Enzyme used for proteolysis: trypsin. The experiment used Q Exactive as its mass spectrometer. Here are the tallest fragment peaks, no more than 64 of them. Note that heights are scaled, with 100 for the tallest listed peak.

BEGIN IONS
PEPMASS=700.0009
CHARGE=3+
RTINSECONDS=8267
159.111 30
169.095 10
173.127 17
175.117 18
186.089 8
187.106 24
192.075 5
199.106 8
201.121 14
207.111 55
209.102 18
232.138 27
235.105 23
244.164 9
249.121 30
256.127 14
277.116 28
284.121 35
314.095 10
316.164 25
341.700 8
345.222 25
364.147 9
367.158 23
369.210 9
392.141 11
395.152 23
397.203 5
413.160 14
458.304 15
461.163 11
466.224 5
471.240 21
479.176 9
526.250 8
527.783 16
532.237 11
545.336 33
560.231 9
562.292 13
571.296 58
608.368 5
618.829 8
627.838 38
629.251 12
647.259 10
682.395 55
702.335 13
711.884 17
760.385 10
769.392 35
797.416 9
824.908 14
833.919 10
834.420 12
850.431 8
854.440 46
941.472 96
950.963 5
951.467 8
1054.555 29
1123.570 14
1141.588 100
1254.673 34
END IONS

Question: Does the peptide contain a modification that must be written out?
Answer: Yes, the peptide carries phosphorylation on S6.

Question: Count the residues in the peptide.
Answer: It has 19 residues.

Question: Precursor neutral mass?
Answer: Neutral mass = 3 × (m/z − 1.00728) = 2096.981 Da.

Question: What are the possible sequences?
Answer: VSFEDS[Phospho]VISLSGDHSIIGR, 99%

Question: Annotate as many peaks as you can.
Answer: 159.111: a2 | 169.095: b2-H2O | 173.127: int IS-CO | 175.117: y1 | 187.106: b2 | 201.121: int IS | 207.111: int SF-CO | 232.138: y2 | 235.105: int SF | 249.121: int FE-CO | 277.116: int FE | 316.164: b3-H2O | 341.700: y6²⁺ | 345.222: y3 | 364.147: int SFE | 392.141: int FED | 458.304: y4 | 471.240: y9²⁺ | 479.176: int SFED | 527.783: y10²⁺ | 545.336: y5 | 560.231: b5-H2O | 562.292: y11-H2O²⁺ | 571.296: y11²⁺ | 618.829: y12-H2O²⁺ | 627.838: y12²⁺ | 647.259: b6-H3PO4 | 682.395: y6 | 711.884: y14-H3PO4²⁺ | 769.392: y15-H3PO4²⁺ | 797.416: y7 | 833.919: y16-H3PO4²⁺ | 834.420: y16-H3PO4²⁺ isotope | 854.440: y8 | 941.472: y9 | 950.963: y18-H3PO4²⁺ | 951.467: y18-H3PO4²⁺ isotope | 1054.555: y10 | 1123.570: y11-H2O | 1141.588: y11 | 1254.673: y12

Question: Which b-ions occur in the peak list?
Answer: b2.

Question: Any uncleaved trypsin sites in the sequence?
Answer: The peptide contains none.

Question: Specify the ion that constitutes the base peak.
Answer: The annotation at m/z 1141.588 is y11, which stands for the last 11 residues (SLSGDHSIIGR), charge 1+.

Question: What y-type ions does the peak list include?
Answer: y1, y2, y3, y4, y5, y6, y7, y8, y9, y10, y11 and y12.